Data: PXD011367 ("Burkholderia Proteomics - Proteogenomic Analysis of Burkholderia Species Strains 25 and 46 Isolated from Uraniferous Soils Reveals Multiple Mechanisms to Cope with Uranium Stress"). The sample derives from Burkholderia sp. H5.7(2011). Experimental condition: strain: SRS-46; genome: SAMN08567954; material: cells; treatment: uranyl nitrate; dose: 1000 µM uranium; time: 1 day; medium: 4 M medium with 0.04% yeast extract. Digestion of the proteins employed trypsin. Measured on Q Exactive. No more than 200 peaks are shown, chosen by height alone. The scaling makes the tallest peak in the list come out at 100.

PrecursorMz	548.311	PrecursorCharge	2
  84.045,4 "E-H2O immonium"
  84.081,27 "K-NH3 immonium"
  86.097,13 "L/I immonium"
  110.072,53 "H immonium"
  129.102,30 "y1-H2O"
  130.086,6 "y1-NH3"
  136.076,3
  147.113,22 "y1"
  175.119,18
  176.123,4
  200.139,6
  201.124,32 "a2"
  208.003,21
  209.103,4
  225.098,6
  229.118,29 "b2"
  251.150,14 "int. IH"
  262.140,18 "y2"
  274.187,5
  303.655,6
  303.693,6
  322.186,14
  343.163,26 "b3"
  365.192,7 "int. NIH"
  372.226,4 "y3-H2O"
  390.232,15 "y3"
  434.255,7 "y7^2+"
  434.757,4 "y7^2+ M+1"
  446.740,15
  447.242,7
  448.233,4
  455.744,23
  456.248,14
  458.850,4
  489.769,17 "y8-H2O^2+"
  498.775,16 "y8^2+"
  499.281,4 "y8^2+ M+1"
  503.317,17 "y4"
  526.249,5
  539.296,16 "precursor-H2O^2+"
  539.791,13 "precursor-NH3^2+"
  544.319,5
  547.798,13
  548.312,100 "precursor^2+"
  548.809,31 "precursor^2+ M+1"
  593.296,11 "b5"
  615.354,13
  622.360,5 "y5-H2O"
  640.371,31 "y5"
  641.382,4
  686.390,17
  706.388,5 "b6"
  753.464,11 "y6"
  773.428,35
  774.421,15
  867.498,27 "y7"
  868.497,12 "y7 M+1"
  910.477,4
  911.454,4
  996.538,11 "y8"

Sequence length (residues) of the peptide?
Length: 9 residues.

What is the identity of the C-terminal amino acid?
Lysine, written K.

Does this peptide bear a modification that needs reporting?
No modifications to list.

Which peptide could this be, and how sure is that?
VENIHLKDK
Est. probability: 99%

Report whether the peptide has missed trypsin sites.
Uncut after K7; total 1.

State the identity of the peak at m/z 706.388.
m/z 706.388 is b6: the first 6 residues (VENIHL), charge 1+.